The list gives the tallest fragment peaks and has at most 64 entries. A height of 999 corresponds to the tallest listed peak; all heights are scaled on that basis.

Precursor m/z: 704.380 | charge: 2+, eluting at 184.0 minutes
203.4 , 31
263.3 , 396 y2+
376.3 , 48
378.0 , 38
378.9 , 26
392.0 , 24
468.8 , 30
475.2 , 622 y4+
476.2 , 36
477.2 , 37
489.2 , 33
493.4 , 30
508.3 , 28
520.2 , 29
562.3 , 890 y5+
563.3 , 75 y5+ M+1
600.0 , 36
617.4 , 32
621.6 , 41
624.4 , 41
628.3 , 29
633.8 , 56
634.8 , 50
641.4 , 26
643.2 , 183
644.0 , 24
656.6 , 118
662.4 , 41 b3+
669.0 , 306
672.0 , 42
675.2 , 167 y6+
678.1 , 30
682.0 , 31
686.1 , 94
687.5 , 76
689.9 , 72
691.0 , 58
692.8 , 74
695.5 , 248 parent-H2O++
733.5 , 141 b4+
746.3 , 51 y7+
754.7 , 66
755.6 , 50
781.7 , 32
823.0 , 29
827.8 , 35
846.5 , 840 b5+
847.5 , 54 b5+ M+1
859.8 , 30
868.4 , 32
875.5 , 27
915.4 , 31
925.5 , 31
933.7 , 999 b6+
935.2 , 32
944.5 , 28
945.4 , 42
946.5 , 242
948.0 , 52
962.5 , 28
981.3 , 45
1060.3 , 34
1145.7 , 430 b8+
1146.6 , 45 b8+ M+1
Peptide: (+229.16)-VFWALSPDPF
ID confidence: 99%
Modified residues: a TMT 6/10/11-plex tag on the N-terminus; Chemical formula: C68[13C]4H99N12[15N]O16; Calculated monoisotopic mass: 1406.7437 Da; Share of listed intensity explained: 65%; Backbone bonds with an ion: 5 of 9; Neutral mass: 1406.745 Da; Cleavage: one end was not made by the enzyme

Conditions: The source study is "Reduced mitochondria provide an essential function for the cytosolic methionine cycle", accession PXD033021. Taxon: Paratrimastix pyriformis. Experimental condition: material: cells; tmt channels: differential centrifugation subcellular fractions (LOPIT). Digestion enzyme: trypsin. Instrument: Orbitrap Fusion; fragmentation: CID. Fragment m/z values are accurate only to about 0.5.